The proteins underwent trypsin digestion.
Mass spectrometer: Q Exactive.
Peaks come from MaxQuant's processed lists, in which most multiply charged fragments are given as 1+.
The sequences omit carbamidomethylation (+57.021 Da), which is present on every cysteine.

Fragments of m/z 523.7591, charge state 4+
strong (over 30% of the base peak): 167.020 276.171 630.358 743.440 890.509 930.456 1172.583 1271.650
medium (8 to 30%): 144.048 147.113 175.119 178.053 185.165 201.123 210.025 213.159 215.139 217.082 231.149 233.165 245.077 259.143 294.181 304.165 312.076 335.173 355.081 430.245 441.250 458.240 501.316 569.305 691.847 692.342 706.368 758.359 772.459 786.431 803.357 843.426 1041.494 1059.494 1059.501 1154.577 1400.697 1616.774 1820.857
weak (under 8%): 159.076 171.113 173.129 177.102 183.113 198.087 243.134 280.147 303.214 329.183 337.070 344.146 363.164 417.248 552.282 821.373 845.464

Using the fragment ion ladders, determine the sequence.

For the precursor at m/z 523.7591 in charge state 4+, the neutral mass is 2091.007 Da.

We read the y series from the C-terminus, starting from water plus a proton (19.018):
y1 147.113: +128.095 = K
y2 294.181: +147.068 = F
y3 441.250: +147.069 = F
y4 569.305: +128.055 = Q
y5 706.368: +137.063 = H
y6 843.426: +137.058 = H
y7 930.456: +87.030 = S
y8 1059.501: +129.045 = E
y9 1172.583: +113.082 = L/I
y10 1271.650: +99.067 = V
y11 1400.697: +129.047 = E
y13 1616.774: +216.077 = a gap that fits D + T, or E + S (order open)
y15 1820.857: +204.083 = a gap that fits F + G (order open)
Final y -> MH+: 271.16 = an unassigned stretch

The b series is read from the N-terminus and starts from a proton (1.007):
b2 171.113: +170.106 = a gap that fits A + V, or G + L/I (order open)
b4 329.183: +158.070 = a gap that fits A + S, or G + T (order open)
b ion 821.373: +492.190 = an unassigned stretch

Joining the ladders at b 171.113 and y 1820.857: 101.05 = T
Joining the ladders at b 329.183 and y 1820.857: 57.02 = G
Joining the ladders at b 329.183 and y 1616.774: 147.06 = F

Putting the steps together: (170.106 Da)TGF(216.077 Da)EVLESHHQFFK. This is not a full sequence. Leu and Ile weigh the same, so both are written L.

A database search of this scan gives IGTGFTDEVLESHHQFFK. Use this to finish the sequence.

IG accounts for the 170.106 gap (calc. 170.106).
TD accounts for the 216.077 gap (calc. 216.075).
Calculated mass 2091.006 Da; observed 2091.007 Da.

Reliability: confident
What each peak is: 1172.583 [y9], 276.171 [y2-H2O], 930.456 [y7], 1271.650 [y10], 706.368 [y5], 843.426 [y6], 1059.501 [y8], 147.113 [y1], 1616.774 [y13], 1041.494 [y8-H2O], 294.181 [y2], 758.359 [y12 2+], 245.077 [internal DE], 217.082 [internal TD], 1400.697 [y11], 215.139 [internal LE-CO], 185.165 [internal VL-CO], 569.305 [y4], 1820.857 [y15], 803.357 [b8-H2O], 1154.577 [y9-H2O], 692.342 [y11-NH3 2+], 441.250 [y3], 691.847 [y11-H2O 2+], 458.240 [b5-H2O], 213.159 [internal VL], 243.134 [internal LE], 363.164 [internal GTGF], 344.146 [internal DEV], 329.183 [b4], 171.113 [b2], 552.282 [y4-NH3], 821.373 [b8], 159.076 [internal GT]